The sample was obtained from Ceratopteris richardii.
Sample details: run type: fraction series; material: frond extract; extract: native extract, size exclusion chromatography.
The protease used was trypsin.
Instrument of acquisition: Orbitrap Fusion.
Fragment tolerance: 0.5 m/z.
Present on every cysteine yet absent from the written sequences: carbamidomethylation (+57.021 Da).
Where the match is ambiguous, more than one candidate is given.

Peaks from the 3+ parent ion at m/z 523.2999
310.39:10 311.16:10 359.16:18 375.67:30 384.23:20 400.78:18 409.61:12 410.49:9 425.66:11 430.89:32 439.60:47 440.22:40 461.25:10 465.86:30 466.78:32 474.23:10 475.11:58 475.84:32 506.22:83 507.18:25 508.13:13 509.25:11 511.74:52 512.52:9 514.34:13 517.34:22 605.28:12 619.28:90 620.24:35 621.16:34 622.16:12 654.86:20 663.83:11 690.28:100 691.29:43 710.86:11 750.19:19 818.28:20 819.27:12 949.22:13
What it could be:
1. LQHLEEQALFVLK: 99%
Molecular formula: C73H118N18O20 | Monoisotopic mass: 1566.8770 Da | Precursor mass error: +0.6 ppm | Intensity explained: 62% | Bond coverage: 6 of 12 | Protein: Phosphoadenosine phosphosulphate reductase domain-containing protein (KP509_13G069400, A0A8T2TIT6) | Position in protein: 99-111 | Stretches of unproven order: L1-Q2, H3-E6, V11-K13
Peak identities: 359.16 -> y3, 506.22 -> y4, 619.28 -> y5, 690.28 -> y6, 818.28 -> y7, 409.61 -> y7²⁺, 663.83 -> y11²⁺, 750.19 -> b6, 375.67 -> b6²⁺, 439.60 -> b7²⁺, 949.22 -> b8, 475.11 -> b8²⁺, 605.28 -> b10²⁺, 474.23 -> y8²⁺ or b4-H2O, 654.86 -> b11²⁺ or y11-H2O²⁺, 517.34 -> precursor-H2O³⁺, 507.18 -> y4 iso1, 620.24 -> y5 iso1, 691.29 -> y6 iso1, 819.27 -> y7 iso1